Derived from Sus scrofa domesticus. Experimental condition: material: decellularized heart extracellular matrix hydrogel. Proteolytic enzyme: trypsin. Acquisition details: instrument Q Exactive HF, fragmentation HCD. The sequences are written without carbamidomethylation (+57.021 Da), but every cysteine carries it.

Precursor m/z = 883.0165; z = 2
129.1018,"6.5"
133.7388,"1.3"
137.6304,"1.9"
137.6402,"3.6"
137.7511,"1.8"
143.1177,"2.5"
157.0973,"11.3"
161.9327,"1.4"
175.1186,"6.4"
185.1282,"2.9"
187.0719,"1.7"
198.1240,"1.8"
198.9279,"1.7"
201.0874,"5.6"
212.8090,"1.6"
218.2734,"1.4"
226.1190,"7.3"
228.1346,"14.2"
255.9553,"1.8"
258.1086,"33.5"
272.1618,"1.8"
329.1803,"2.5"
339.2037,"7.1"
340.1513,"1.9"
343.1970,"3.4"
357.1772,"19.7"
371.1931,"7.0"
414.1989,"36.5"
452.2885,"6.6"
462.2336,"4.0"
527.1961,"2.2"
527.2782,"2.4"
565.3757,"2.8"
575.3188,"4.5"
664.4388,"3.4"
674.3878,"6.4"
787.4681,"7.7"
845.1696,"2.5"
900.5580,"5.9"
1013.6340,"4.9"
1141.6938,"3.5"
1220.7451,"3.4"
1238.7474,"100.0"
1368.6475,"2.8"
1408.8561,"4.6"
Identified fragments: y1+ 175.1186, y4+ 462.2336, y5+ 575.3188, y6+ 674.3878, y7+ 787.4681, y8+ 900.5580, y9+ 1013.6340, y10+ 1141.6938, y11+ 1238.7474, y13+ 1408.8561, b1+ 157.0973, b2+ 228.1346, b3+ 357.1772, b4+ 414.1989, b5+ 527.2782, y11-H2O+ 1220.7451, a1+ 129.1018, a3+ 329.1803, internal-EG 187.0719, internal-PQ-CO 198.1240, internal-AE 201.0874, internal-PQ 226.1190, internal-AEG 258.1086, internal-IPQ 339.2037, internal-AEGI 371.1931, internal-IPQL 452.2885, internal-PQLLI 565.3757, internal-PQLLIV 664.4388
Candidates:
#1 [+43.0058]-IAEGIPQLLIVLTADR (very likely)
Modifications: carbamylation on the N-terminus
Molecular formula: C79H137N21O24
Cleavages seen: 13 of 15
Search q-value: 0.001
Order not shown by the fragments: T13-D15